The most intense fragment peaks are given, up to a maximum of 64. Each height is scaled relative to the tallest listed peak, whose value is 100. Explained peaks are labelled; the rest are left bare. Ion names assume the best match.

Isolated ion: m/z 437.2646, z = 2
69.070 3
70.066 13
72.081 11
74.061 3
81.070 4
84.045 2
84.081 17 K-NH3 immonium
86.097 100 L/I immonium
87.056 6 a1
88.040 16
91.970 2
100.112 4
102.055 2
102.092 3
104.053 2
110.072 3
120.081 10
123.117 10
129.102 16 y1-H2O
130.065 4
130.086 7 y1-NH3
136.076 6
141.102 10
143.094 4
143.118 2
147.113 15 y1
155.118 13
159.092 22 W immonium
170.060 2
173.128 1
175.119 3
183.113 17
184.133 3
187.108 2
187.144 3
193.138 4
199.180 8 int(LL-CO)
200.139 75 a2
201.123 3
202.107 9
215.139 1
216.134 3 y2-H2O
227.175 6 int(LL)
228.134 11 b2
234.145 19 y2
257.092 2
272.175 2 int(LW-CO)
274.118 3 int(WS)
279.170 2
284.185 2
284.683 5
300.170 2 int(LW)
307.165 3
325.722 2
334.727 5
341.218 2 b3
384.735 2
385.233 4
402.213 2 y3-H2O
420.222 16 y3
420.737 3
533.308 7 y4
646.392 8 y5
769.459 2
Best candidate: NLLLWSK - 95%
PTMs: none; Formula: C42H68N10O10; Calculated monoisotopic mass: 872.5120 Da; Precursor mass error: +3.0 ppm; Intensity explained: 63%; Bond coverage: 5 of 6; Neutral mass: 872.515 Da

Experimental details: Digestion was done with trypsin. Acquisition: HCD on Q Exactive.